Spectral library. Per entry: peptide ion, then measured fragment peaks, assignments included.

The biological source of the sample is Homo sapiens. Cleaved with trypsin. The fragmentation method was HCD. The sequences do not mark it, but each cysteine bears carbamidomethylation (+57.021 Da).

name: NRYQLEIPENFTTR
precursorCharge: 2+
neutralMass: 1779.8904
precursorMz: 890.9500
mz: [101.071, 110.071, 112.086, 120.080, 129.101, 130.085, 136.075, 137.102, 137.116, 147.112, 155.126, 169.096, 175.118, 201.122, 212.101, 226.117, 252.178, 254.123, 259.138, 266.157, 268.164, 271.136, 271.152, 276.165, 284.167, 293.204, 297.153, 341.142, 343.198, 360.186, 362.225, 371.199, 384.221, 390.220, 396.221, 407.244, 417.184, 434.210, 470.269, 475.309, 492.335, 493.237, 502.316, 503.304, 511.249, 515.789, 520.330, 524.280, 528.215, 545.243, 562.268, 621.294, 624.328, 631.340, 638.311, 638.354, 675.348, 745.440, 751.439, 776.403, 787.365, 804.396, 816.475, 847.390, 860.424, 864.417, 866.467, 868.934, 873.428, 873.932, 881.438, 881.935, 882.434, 900.447, 915.544, 917.477, 965.527, 977.500, 1013.433, 1030.567, 1036.570, 1106.539, 1115.567, 1143.535, 1143.658, 1144.553, 1164.624, 1219.622, 1230.587, 1257.608, 1261.681, 1311.739, 1347.677, 1374.749, 1376.685, 1410.806, 1510.742, 1605.753, 1606.764, 1624.784]
intensity: [31, 104, 55, 147, 86, 50, 101, 60, 154, 48, 134, 101, 380, 55, 57, 70, 52, 266, 70, 51, 62, 60, 158, 66, 56, 80, 56, 90, 30, 29, 58, 281, 50, 183, 47, 53, 99, 84, 126, 64, 278, 75, 63, 260, 89, 54, 486, 51, 30, 67, 57, 30, 67, 60, 94, 399, 54, 50, 280, 31, 82, 427, 87, 96, 67, 584, 106, 205, 66, 100, 68, 275, 999, 29, 64, 434, 51, 326, 29, 212, 72, 208, 61, 138, 120, 58, 97, 169, 52, 82, 801, 28, 71, 31, 53, 52, 225, 67, 82, 48]
ion: ["imm. Q", null, "imm. R-NH3", "imm. F", null, null, "imm. Y", null, null, null, null, null, "y(1)", null, null, null, null, "b(2)-NH3", "y(2)-NH3", null, null, null, "b(2)", "y(2)", null, null, null, "int(PEN)", null, "y(3)-NH3", null, null, null, null, null, null, "b(3)-NH3", "b(3)", null, null, null, null, null, null, null, null, null, "y(4)", null, "b(4)-NH3", "b(4)", "y(5)-NH3", null, null, null, null, "b(5)", null, null, "a(6)", "b(6)-NH3", "b(6)", null, "y(7)-NH3", null, "y(7)", null, null, null, null, null, "precursor-H2O 2+", "precursor-NH3 2+", "b(7)-NH3", null, "b(7)", null, "y(8)", null, null, null, "y(9)", null, null, null, null, null, "y(10)", null, "b(10)", null, null, "y(11)", null, null, null, "y(12)", null, "b(13)", null]
Reliability: near certain